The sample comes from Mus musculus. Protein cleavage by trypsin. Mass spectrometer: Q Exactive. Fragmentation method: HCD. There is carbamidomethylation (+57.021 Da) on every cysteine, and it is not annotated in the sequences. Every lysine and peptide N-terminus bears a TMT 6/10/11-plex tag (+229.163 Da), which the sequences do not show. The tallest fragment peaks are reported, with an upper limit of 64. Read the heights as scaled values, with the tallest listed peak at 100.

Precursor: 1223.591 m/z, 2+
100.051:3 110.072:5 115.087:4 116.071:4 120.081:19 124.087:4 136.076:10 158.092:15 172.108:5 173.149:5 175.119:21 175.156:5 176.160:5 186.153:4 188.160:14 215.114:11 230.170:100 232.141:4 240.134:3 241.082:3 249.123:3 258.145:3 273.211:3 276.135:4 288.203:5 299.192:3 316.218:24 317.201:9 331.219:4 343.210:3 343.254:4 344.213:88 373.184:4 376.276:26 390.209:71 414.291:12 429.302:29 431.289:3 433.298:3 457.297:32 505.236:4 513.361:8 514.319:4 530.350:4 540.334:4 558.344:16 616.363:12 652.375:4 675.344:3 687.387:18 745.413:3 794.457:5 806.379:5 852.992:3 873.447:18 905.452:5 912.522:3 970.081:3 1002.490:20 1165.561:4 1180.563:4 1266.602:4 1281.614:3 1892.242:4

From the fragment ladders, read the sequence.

The precursor ion (m/z 1223.591, charge 2+) has a neutral mass of 2445.167 Da.

For the y series, read from the C-terminus and start from water plus a proton (19.018):
y1 175.119: +156.101 = R
y2 232.141: +57.022 = G
y4 390.209: +158.068 = tentatively A + S, or G + T, order unknown
y5 505.236: +115.027 = a gap consistent with D
y7 675.344: +170.108 = tentatively A + V, or G + L/I, order unknown
y8 806.379: +131.035 = M
y9 905.452: +99.073 = V
y11 1180.563: +275.111 = tentatively F + Q, or M(+15.99) + Q, order unknown
y12 1281.614: +101.051 = T
From the last y ion to the intact peptide (MH+): 1164.56 = an unread stretch

b ladder as read from the N-terminus, with a proton (1.007) as the base:
b1 344.213: +343.206 = N with the terminal +229.16
b2 457.297: +113.084 = L/I
b3 558.344: +101.047 = T
b4 687.387: +129.043 = E
b? 873.447: +186.060 = tentatively W, or A + D, or E + G, order unknown
b? 1002.490: +129.043 = E
b? 1165.561: +163.071 = Y
b? 1266.602: +101.041 = T

These singly charged ions give only part of the sequence: NLTE<186.060>EYT<275.111>VM<170.108><115.027><158.068>GR. L stands for leucine or isoleucine, which have the same mass.

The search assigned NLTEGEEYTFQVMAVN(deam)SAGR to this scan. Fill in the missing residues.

186.060 = GE (calculated 186.064)
275.111 = FQ (calculated 275.127)
170.108 = AV (calculated 170.106)
115.027 = N(deam) (calculated 115.027)
158.068 = SA (calculated 158.069)
The whole peptide comes to 2445.168 Da, against 2445.167 measured.

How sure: near certain
Annotation:
120.081  immonium F
136.076  immonium Y
158.092  y1-NH3
175.119  y1
215.114  y2-NH3
230.170  intact tag
232.141  y2
249.123  int TF
276.135  int FQ
316.218  a1
344.213  b1
373.184  y4-NH3
390.209  y4
429.302  a2
457.297  b2
505.236  y5
530.350  a3
540.334  b3-H2O
558.344  b3
675.344  y7
687.387  b4
806.379  y8
873.447  b6
905.452  y9
1002.490  b7
1165.561  b8
1180.563  y11
1266.602  b9
1281.614  y12